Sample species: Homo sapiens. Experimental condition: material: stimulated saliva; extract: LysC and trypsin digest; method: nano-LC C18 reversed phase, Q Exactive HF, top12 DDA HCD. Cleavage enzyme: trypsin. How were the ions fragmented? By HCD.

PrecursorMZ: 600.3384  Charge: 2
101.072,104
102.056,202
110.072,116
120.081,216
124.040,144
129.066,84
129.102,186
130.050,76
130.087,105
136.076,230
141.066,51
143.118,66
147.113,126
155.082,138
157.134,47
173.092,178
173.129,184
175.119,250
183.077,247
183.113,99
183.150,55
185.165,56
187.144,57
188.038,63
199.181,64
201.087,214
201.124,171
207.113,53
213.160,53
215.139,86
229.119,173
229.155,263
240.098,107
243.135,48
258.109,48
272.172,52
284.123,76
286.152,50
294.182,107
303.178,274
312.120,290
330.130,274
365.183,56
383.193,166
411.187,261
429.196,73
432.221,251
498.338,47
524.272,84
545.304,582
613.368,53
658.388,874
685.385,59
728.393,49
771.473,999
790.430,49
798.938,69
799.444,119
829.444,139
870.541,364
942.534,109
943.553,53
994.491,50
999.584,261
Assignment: EAEVLLLQ[+0.9840]QR - 98%
Modified residues: deamidation on Q8
Monoisotopic mass: 1198.6558 Da
Mass error: +5.4 ppm
Explained intensity: 63%
Backbone bonds with an ion: 8 of 9
From protein: Periplakin (PPL, O60437)
Precursor neutral mass: 1198.662 Da
Stretches of unproven order: E1-A2
Ions assigned: 101.072: imm Q; 102.056: a1; 173.092: a2; 175.119: y1; 183.077: b2-H2O; 185.165: internal VL-CO; 201.087: b2; 201.124: internal EV-CO; 213.160: internal VL; 215.139: internal LQ[+0.9840]-CO; 229.119: internal EV; 243.135: internal LQ[+0.9840]; 258.109: internal Q[+0.9840]Q; 286.152: y2-NH3; 303.178: y2; 312.120: b3-H2O; 330.130: b3; 411.187: b4-H2O; 429.196: b4; 432.221: y3; 524.272: b5-H2O; 545.304: y4; 658.388: y5; 771.473: y6; 870.541: y7; 999.584: y8